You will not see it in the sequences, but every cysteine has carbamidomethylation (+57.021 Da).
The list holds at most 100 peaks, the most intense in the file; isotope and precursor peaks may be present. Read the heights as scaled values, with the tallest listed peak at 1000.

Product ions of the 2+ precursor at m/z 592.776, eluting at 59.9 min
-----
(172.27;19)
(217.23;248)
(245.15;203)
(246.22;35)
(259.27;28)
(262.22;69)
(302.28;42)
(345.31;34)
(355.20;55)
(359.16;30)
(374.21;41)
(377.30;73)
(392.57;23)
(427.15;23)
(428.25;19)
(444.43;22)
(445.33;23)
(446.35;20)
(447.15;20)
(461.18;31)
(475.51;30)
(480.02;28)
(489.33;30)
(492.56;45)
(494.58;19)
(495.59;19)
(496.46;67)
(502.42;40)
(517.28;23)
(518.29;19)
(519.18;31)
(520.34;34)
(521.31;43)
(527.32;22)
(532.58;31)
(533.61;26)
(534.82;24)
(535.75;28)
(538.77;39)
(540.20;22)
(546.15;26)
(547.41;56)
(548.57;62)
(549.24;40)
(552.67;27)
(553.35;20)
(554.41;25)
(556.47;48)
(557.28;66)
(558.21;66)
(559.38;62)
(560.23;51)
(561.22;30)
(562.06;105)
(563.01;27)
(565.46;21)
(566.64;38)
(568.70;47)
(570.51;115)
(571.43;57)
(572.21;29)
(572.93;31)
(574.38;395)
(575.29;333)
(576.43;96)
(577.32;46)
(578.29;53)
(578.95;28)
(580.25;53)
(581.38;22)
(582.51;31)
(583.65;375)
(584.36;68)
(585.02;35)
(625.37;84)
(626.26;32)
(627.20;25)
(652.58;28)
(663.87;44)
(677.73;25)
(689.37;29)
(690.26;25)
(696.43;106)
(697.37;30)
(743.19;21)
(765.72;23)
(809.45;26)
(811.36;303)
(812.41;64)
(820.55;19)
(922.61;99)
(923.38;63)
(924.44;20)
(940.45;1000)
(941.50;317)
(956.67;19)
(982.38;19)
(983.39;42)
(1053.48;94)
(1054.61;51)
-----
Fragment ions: 625.37 (y5), 696.43 (y6), 811.36 (y7), 940.45 (y8), 1053.48 (y9), 245.15 (b2), 374.21 (b3), 689.37 (b6), 217.23 (a2), 461.18 (a4), 583.65 (prec-H2O^2+), 626.26 (y5 isotope), 697.37 (y6 isotope), 812.41 (y7 isotope), 941.50 (y8 isotope), 1054.61 (y9 isotope)
Candidates, best first:
* MIEDAELDDK[Label:13C(6)] 99%
Modifications: a heavy SILAC label on K10
Formula: C42[13C]6H79N11O21S
Monoisotopic mass: 1183.5374 Da
Bonds covered: 6 of 9
Residues the ladder does not order: L7-K10

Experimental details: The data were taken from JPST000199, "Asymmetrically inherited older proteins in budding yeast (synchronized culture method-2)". This sample is of Saccharomyces cerevisiae origin. Experimental condition: run type: fraction series; material: mother cells; time: one synchronized cell cycle from virgin G1 cells; fraction: 1. Protease: trypsin. Spectra were acquired on LTQ Orbitrap. Fragment m/z values are accurate only to about 0.5.